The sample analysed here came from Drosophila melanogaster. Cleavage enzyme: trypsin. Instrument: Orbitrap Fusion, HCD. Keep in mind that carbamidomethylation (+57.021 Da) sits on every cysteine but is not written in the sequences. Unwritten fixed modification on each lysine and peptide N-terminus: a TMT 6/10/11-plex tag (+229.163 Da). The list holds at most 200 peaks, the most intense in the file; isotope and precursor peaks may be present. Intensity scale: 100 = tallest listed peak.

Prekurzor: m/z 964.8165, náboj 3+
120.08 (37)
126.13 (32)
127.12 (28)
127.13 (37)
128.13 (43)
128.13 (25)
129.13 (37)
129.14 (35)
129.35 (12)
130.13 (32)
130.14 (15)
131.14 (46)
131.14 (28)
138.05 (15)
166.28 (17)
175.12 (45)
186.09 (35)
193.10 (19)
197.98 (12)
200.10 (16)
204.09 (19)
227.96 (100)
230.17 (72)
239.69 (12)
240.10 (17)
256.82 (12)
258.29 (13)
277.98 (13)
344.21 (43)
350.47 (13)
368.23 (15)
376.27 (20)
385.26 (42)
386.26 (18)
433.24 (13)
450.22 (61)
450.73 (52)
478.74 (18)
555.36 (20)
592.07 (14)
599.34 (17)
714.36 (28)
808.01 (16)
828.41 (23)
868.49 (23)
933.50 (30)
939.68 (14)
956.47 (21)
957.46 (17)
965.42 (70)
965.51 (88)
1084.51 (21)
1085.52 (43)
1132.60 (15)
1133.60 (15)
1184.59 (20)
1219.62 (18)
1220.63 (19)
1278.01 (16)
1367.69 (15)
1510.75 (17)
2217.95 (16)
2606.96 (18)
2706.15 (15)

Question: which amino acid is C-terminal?
Arginine, written R.

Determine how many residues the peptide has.
26 residues in total.

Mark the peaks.
175.12 = y1 +R | 385.26 = y3 +PI | 555.36 = y5 +GI | 868.49 = y8 +SPE | 1132.60 = y10 +YT | 1219.62 = y11 +S | 1510.75 = y14 +GSF | 344.21 = b1 +N | 599.34 = b4 +PGT | 714.36 = b5 +D | 828.41 = b6 +N | 956.47 = b8 +AG | 1084.51 = b9 +Q | 368.23 = y3-NH3 | 120.08 = immonium F | 230.17 = intact tag | 126.13 = reporter | 127.12 = reporter | 127.13 = reporter | 128.13 = reporter | 128.13 = reporter | 129.13 = reporter | 129.14 = reporter | 130.13 = reporter | 130.14 = reporter | 131.14 = reporter | 131.14 = reporter | 386.26 = y3 isotope | 1133.60 = y10 isotope | 1220.63 = y11 isotope

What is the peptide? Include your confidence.
1. NPGTDNAGQVAQGSFSYTSPEGIPIR (0.99)

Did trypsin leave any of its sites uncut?
Missed sites: 0.

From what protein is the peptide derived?
Cuticular protein 49Aa (Cpr49Aa, A8DRW0), residues 66 to 91.